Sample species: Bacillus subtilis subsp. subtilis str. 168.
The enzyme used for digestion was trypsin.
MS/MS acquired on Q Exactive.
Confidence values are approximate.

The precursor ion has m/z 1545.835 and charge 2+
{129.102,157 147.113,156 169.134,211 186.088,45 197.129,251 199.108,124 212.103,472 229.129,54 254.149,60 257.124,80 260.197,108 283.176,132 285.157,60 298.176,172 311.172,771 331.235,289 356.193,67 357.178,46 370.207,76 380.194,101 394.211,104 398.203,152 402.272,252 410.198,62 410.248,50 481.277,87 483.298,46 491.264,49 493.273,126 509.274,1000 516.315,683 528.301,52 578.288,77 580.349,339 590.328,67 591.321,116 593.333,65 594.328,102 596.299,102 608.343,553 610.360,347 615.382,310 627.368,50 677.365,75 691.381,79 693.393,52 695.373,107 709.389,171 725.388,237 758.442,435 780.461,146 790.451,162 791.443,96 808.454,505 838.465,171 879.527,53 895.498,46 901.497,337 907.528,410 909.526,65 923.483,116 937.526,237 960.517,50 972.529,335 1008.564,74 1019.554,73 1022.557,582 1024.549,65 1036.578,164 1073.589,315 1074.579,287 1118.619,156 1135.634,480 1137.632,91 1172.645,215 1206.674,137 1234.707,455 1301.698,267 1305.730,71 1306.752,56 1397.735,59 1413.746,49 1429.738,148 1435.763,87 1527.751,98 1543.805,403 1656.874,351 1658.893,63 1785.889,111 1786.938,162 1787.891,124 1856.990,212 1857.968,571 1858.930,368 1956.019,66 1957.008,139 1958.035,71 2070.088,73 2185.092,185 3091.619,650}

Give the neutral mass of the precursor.
3089.655 Da [(m/z − 1.00728) × 2].

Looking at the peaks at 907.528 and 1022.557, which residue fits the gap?
A residue mass of 115.027, that of aspartate (D), matches the observed gap of 115.029.

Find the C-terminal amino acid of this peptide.
It is lysine (K).

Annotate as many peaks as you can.
147.11 → y1
260.20 → y2
331.24 → y3
402.27 → y4
516.32 → y5
615.38 → y6
758.44 → y7
901.50 → y8
972.53 → y9
1073.59 → y10
1172.65 → y11
1301.70 → y12
1429.74 → y13
1543.81 → y14
1656.87 → y15
1856.99 → y17
1956.02 → y18
197.13 → b2
298.18 → b3
509.27 → b5
608.34 → b6
695.37 → b7
808.45 → b8
907.53 → b9
1022.56 → b10
1135.63 → b11
1234.71 → b12
1305.73 → b13
129.10 → y1-H2O
491.26 → b5-H2O
590.33 → b6-H2O
591.32 → b6-NH3
677.37 → b7-H2O
790.45 → b8-H2O
791.44 → b8-NH3
1118.62 → b11-NH3
169.13 → a2
481.28 → a5
580.35 → a6
780.46 → a8
879.53 → a9
186.09 → int. NA
199.11 → int. PT
212.10 → int. PN
257.12 → int. NAA
285.16 → int. VNA
311.17 → int. PNV
356.19 → int. LNQ
357.18 → int. ELN
370.21 → int. NAAL
398.20 → int. PNVS
610.36 → int. PNVSLV
1957.01 → y18+i

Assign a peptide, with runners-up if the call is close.
VPTPNVSLVDLVAELNQEVTAE(+14.02)E(+14.02)VNAALK
Match confidence: strong
Other possibilities: n/a

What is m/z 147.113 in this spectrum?
m/z 147.113 is y1: the last residue (K), charge 1+.

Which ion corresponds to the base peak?
Identity of m/z 509.274: b5 - the first 5 residues (VPTPN), charge 1+.

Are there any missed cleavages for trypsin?
Count: 0.